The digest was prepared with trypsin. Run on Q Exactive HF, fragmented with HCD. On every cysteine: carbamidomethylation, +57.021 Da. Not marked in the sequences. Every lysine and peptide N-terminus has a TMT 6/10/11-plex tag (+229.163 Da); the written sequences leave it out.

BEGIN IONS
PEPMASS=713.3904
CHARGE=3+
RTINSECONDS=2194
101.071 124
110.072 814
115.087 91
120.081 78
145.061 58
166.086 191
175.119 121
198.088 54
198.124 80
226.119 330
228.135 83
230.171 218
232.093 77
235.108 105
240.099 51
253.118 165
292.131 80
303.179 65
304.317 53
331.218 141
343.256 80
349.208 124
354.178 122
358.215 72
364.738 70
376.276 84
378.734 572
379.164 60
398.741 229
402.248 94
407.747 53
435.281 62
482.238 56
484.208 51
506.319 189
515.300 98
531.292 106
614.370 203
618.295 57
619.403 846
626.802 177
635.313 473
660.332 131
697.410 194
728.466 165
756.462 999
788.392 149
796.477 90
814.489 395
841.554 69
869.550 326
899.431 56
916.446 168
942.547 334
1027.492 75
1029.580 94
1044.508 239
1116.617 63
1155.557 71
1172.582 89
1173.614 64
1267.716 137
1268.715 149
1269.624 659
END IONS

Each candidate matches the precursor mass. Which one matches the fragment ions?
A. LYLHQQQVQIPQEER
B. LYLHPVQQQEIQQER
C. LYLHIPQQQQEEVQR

C - LYLHIPQQQQEEVQR.

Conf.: very high
Labelled peaks: 101.07 = imm(Q), 110.07 = imm(H), 175.12 = y1, 198.12 = int. PQ-CO, 226.12 = int. PQ, 228.14 = int. VQ, 230.17 = tag ion, 303.18 = y2, 343.26 = b1, 354.18 = int. PQQ, 378.73 = b4^2+, 402.25 = y3, 435.28 = b5^2+, 482.24 = int. PQQQ, 506.32 = b2, 531.29 = y4, 619.40 = b3, 626.80 = y10-NH3^2+, 635.31 = y10^2+, 660.33 = y5, 728.47 = a4, 756.46 = b4, 788.39 = y6, 841.55 = a5, 869.55 = b5, 899.43 = y7-NH3, 916.45 = y7, 1027.49 = y8-NH3, 1044.51 = y8, 1172.58 = y9, 1269.62 = y10